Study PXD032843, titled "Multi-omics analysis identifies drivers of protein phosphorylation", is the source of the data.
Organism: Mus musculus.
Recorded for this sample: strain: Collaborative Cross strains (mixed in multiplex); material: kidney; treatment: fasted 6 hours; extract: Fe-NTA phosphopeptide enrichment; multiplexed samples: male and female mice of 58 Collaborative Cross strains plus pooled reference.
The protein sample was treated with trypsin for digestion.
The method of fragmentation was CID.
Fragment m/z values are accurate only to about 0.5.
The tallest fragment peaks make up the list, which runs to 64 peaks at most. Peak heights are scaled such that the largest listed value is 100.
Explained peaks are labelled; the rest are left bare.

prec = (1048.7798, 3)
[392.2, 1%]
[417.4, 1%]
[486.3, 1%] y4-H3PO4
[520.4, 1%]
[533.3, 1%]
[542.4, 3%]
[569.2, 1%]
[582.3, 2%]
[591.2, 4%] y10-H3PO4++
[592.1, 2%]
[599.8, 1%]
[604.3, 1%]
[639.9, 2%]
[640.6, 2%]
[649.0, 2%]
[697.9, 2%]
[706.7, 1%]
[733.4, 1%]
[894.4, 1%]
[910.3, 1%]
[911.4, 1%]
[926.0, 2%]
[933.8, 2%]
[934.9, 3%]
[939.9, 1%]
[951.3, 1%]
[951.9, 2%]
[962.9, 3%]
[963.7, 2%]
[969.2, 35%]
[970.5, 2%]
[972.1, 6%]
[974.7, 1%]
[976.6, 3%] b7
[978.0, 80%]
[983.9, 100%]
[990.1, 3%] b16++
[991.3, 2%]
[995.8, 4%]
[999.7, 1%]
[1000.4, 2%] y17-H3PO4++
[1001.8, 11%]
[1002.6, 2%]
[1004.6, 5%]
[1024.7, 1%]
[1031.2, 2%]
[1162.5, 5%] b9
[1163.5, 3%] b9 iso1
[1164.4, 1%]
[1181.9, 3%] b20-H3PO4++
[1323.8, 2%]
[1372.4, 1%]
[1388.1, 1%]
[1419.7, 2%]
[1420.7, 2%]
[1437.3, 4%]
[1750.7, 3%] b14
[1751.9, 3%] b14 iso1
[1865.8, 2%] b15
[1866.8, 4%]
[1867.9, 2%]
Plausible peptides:
* (tmtpro)-SPDEATAADQESEDDLSAS(ph)RTS(ph)LER | very weak
* (tmtpro)-SPDEATAADQESEDDLS(ph)ASRTS(ph)LER | very weak
* (tmtpro)-SPDEATAADQESEDDLS(ph)AS(ph)RTSLER | very weak
* (tmtpro)-SPDEATAADQESEDDLSASRT(ph)S(ph)LER | very weak
The doubt is over which residue is modified.
Measured neutral mass: 3143.318 Da